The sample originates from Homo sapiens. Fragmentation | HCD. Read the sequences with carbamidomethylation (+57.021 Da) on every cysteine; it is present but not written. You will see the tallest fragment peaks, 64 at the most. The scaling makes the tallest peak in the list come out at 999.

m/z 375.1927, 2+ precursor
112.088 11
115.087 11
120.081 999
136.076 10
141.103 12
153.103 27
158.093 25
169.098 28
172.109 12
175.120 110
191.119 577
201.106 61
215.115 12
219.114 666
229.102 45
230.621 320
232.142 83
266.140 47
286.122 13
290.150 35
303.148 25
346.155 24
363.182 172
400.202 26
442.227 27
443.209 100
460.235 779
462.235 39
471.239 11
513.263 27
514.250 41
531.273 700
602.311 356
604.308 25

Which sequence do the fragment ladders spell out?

Converting the precursor at m/z 375.1927 (2+) to neutral mass gives 748.371 Da.

The y series is read from the C-terminus and starts from water plus a proton (19.018):
y1 175.120: +156.102 = R
y2 232.142: +57.022 = G
y3 363.182: +131.040 = M
y4 460.235: +97.053 = P
y5 531.273: +71.038 = A
y6 602.311: +71.038 = A
Remainder from the last y ion to MH+: 147.07 = F

Beginning at a proton (1.007), read the b ions from the N-terminus:
b2 219.114: +218.107 = perhaps A + F (order unknown)
b3 290.150: +71.036 = A

Peptide match FAAPMGR; calc. mass 748.369 Da.

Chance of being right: 0.99
What each peak is: 112.088 (imm R-NH3); 120.081 (imm F); 141.103 (int. AP-CO); 158.093 (y1-NH3); 169.098 (int. AP); 175.120 (y1); 191.119 (a2); 201.106 (int. PM-CO); 215.115 (y2-NH3); 219.114 (b2); 229.102 (int. PM); 230.621 (y4++); 232.142 (y2); 266.140 (y5++); 286.122 (int. PMG); 290.150 (b3); 346.155 (y3-NH3); 363.182 (y3); 442.227 (y4-H2O); 443.209 (y4-NH3); 460.235 (y4); 514.250 (y5-NH3); 531.273 (y5); 602.311 (y6)